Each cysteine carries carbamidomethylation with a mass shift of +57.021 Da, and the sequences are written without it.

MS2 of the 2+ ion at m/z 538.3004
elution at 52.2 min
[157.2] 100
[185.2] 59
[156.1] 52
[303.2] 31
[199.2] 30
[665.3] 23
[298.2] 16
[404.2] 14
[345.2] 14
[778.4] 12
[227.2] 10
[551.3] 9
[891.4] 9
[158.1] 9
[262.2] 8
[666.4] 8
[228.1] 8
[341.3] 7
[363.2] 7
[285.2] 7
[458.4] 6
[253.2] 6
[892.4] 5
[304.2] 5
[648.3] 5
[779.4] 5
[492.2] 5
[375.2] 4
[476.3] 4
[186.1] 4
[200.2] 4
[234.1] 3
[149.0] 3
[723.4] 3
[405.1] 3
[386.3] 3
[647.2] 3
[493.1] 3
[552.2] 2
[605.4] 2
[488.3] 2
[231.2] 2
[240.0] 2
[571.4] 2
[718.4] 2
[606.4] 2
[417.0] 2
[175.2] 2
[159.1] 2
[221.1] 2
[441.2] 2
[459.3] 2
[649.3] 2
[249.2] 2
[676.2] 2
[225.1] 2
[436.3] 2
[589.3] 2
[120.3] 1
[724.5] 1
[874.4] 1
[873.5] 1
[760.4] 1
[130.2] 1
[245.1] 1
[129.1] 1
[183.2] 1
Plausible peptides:
1. ALLINFTFH: high
PTMs: none; Calculated monoisotopic mass: 1074.5862 Da; Precursor mass error: +0.0 ppm; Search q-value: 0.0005; Measured neutral mass: 1074.586 Da
Peak identities:
| m/z | ion |
|---|---|
| 156.1 | y1 |
| 303.2 | y2 |
| 404.2 | y3 |
| 551.3 | y4 |
| 665.3 | y5 |
| 778.4 | y6 |
| 891.4 | y7 |
| 185.2 | b2 |
| 298.2 | b3 |
| 285.2 | y2-H2O |
| 386.3 | y3-H2O |
| 648.3 | y5-NH3 |
| 157.2 | a2 |
| 405.1 | y3 13C |
| 552.2 | y4 13C |
| 649.3 | y5-NH3 13C |
| 666.4 | y5 13C |
| 779.4 | y6 13C |
| 892.4 | y7 13C |

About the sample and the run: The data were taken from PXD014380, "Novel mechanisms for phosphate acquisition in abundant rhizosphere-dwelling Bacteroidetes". Origin (species): Flavobacterium sp. 316. The sample: strain: DSM2064 (UW101); treatment: phosphate replete; dose: 1.4 mM KH2PO4; medium: Minimal A medium with glucose. Digestion protease: trypsin. Acquired on Orbitrap Fusion ETD. Fragments were measured at unit resolution, so match them within 0.5 m/z.